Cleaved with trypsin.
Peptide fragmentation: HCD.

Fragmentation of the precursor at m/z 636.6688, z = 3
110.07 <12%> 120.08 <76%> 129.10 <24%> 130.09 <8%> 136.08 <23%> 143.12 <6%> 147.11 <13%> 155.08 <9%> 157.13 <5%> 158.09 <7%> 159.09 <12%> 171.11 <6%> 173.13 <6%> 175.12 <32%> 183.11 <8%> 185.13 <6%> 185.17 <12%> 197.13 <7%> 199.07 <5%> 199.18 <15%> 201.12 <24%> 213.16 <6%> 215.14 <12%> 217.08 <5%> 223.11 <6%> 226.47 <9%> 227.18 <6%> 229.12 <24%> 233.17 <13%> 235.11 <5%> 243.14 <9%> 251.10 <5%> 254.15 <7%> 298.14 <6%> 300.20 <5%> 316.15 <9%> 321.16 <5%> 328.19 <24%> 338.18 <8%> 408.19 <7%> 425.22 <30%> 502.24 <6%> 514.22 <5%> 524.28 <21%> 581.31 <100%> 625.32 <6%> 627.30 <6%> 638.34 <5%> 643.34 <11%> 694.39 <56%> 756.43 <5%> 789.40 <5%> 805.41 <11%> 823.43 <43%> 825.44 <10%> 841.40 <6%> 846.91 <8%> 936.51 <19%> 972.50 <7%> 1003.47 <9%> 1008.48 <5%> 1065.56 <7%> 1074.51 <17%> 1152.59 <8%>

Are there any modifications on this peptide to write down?
No.

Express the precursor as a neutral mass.
Mass (neutral) 1906.985 Da, computed as (m/z − 1.00728) × 3.

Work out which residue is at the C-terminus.
The residue is arginine (R).

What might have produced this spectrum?
- LDVLSDLSEIELGVSYR: 0.99

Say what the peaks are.
y5: 581.31
y6: 694.39
y7: 823.43
y1: 175.12
y3: 425.22
b2: 229.12
a2: 201.12
b3: 328.19
Y immonium: 136.08
y4: 524.28
internal-EI-CO: 215.14
internal-VL-CO: 185.17
b8-H2O: 825.44
internal-LSD: 316.15
internal-EI: 243.14
y10: 1152.59
y2: 338.18
y9: 1065.56
y1-NH3: 158.09
y3-NH3: 408.19
internal-LSD-H2O: 298.14
internal-VL: 213.16
b6-H2O: 625.32
internal-LG: 171.11
internal-LG-CO: 143.12
internal-SY-CO: 223.11
internal-SE-H2O: 199.07
internal-SE: 217.08
y2-NH3: 321.16
internal-SY: 251.10
a3: 300.20

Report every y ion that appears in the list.
y1, y2, y3, y4, y5, y6, y7, y9 and y10.

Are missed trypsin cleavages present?
None.

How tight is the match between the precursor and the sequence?
m/z (calc) = 636.6702; error = -2.2 ppm.